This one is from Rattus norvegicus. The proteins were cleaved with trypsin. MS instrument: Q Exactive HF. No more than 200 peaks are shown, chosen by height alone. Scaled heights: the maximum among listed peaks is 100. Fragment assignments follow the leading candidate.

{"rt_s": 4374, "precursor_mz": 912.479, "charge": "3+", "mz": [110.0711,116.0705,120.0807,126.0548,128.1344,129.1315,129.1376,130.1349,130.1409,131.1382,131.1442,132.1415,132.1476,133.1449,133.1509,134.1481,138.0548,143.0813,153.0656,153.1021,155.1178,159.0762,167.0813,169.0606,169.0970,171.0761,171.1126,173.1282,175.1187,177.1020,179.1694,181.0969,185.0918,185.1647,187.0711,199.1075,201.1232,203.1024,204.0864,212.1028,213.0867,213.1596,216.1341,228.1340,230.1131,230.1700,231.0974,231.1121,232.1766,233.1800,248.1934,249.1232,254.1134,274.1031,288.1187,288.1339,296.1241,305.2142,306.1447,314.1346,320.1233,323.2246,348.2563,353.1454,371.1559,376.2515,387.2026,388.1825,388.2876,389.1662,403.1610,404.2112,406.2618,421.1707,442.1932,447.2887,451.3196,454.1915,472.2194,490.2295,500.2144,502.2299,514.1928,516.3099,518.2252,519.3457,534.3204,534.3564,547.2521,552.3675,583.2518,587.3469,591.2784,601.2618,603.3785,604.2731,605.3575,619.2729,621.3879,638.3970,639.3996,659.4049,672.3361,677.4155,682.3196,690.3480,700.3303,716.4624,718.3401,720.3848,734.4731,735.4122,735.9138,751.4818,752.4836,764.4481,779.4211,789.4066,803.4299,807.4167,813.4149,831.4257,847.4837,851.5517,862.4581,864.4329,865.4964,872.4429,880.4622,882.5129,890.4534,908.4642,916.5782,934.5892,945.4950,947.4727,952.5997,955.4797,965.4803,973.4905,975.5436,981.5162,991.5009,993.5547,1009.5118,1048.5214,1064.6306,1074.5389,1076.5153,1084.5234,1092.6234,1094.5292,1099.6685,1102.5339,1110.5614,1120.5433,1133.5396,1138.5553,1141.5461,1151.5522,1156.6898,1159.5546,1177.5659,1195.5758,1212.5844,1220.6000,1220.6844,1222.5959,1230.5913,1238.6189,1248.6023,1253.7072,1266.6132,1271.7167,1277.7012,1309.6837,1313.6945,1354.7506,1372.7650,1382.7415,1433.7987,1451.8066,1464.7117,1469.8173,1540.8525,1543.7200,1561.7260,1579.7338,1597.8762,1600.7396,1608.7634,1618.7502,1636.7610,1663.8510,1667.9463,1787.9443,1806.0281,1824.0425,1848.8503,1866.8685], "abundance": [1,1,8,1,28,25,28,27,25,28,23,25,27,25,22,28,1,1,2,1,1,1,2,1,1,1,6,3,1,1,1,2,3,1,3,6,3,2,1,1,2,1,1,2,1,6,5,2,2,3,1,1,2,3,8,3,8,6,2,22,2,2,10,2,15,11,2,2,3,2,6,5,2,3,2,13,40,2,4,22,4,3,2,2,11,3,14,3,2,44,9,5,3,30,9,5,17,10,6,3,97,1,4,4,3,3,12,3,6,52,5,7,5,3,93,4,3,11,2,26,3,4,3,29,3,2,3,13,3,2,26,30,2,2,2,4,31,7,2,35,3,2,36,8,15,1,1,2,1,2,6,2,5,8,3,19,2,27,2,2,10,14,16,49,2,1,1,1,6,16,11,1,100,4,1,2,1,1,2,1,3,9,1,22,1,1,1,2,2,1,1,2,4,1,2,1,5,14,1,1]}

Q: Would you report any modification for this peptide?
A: Yes. Present: a TMTpro tag on the N-terminus and a TMTpro tag on K22.

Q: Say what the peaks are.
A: y1 +K[TMTpro] at 451.3196; y2 +T at 552.3675; y3 +S at 639.3996; y4 +L at 752.4836; y5 +V at 851.5517; y6 +T at 952.5997; y7 +F at 1099.6685; y8 +G at 1156.6898; y9 +D at 1271.7167; y10 +T at 1372.7650; y11 +P at 1469.8173; y11^2 at 735.4122; y12 +A at 1540.8525; y13 +G at 1597.8762; b1 +[TMTpro]-A at 376.2515; b2 +A at 447.2887; b3 +S at 534.3204; b4 +A at 605.3575; b5 +D at 720.3848; b6 +S at 807.4167; b7 +T at 908.4642; b8 +T at 1009.5118; b9 +E at 1138.5553; b10 +G at 1195.5758; b11 +A at 1266.6132; b13 +PT at 1464.7117; b14 +D at 1579.7338; b15 +G at 1636.7610; y2-H2O at 534.3564; y3-H2O at 621.3879; y4-H2O at 734.4731; y6-H2O at 934.5892; y9-H2O at 1253.7072; y10-H2O at 1354.7506; y11-H2O at 1451.8066; b3-H2O at 516.3099; b4-H2O at 587.3469; b6-H2O at 789.4066; b7-H2O at 890.4534; b8-H2O at 991.5009; b9-H2O at 1120.5433; b10-H2O at 1177.5659; b11-H2O at 1248.6023; b14-H2O at 1561.7260; b15-H2O at 1618.7502; b17-H2O at 1866.8685; a1 at 348.2563; a6 at 779.4211; a8 at 981.5162; a9 at 1110.5614; a11 at 1238.6189; a15 at 1608.7634; internal AS at 159.0762; internal AP at 169.0970; internal PT-CO at 171.1126; internal TV-CO at 173.1282; internal PT-H2O at 181.0969; internal TT-H2O at 185.0918; internal VL-CO at 185.1647; internal AD at 187.0711; internal PT at 199.1075; internal TV at 201.1232; internal TT at 203.1024; internal ASA-H2O at 212.1028; internal TE-H2O at 213.0867; internal VL at 213.1596; internal ASA at 230.1131; internal TE at 231.0974; internal FT-H2O at 231.1121; internal FT at 249.1232; internal SAD at 274.1031; internal TEG at 288.1187; internal GFT-H2O at 288.1339; internal PTD-H2O at 296.1241; internal GFT at 306.1447; internal PTD at 314.1346; internal DGF at 320.1233; internal PTDG at 371.1559; internal TTEG at 389.1662; internal TDGF at 421.1707; internal PTDGF at 518.2252; internal PTDGFT at 619.2729; immonium F at 120.0807; cleaved tag at 305.2142; reporter at 128.1344; reporter at 129.1315; reporter at 129.1376; reporter at 130.1349; reporter at 130.1409; reporter at 131.1382; reporter at 131.1442; reporter at 132.1415; reporter at 132.1476; reporter at 133.1449; reporter at 133.1509; reporter at 134.1481; y11^2 iso1 at 735.9138

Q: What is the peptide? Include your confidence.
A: [TMTpro]-AASADSTTEGAPTDGFTVLSTK[TMTpro], 0.99

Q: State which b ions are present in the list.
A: b1, b2, b3, b4, b5, b6, b7, b8, b9, b10, b11, b13, b14 and b15.

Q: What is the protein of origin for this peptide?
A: Core histone macro-H2A.1 (Macroh2a1, Q02874), residues 167 to 188.

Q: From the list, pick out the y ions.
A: y1, y2, y3, y4, y5, y6, y7, y8, y9, y10, y11, y12 and y13.